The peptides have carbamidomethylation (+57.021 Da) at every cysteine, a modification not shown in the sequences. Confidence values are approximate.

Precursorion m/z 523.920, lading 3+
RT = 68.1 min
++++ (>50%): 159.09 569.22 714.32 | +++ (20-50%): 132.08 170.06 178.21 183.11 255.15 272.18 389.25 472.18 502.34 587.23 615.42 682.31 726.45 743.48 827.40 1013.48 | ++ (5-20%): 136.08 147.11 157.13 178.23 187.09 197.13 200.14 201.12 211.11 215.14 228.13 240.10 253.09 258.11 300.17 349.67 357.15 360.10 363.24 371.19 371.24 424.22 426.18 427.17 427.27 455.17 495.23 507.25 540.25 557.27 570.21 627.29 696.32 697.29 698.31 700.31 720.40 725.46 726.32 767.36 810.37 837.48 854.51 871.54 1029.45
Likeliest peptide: WIEQWIK[GG]DHNS
Probability correct: 99%
Mods: a diglycine remnant of ubiquitin on K7
Theoretical neutral mass: 1568.7372 Da
Cleavages seen: 6 of 10
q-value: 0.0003
Protein match: Adenylate kinase isoenzyme 6 (AK6, Q9Y3D8)
Location: 162-172
Matched peaks:
  357.15 y3
  472.18 y4
  714.32 y5
  827.40 y6
  1013.48 y7
  507.25 y7^2
  300.17 b2
  557.27 b4
  696.32 y5-H2O
  697.29 y5-NH3
  810.37 y6-NH3
  627.29 y9-NH3^2
  540.25 b4-NH3
  726.32 b5-NH3
  272.18 a2
  371.19 internal IEQ
  495.23 internal K[GG]DH
  159.09 imm(W)

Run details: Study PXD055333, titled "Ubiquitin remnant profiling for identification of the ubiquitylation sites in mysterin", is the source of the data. The sample under study is from Homo sapiens. Sample details: strain: HEK293T; material: cells; genotype: mysterin RZ finger mutant (H4509A) overexpression; extract: K-ε-GG ubiquitin remnant peptide enrichment. The proteins were cleaved with trypsin. Mass spectrometer Orbitrap Fusion Lumos, fragmentation HCD.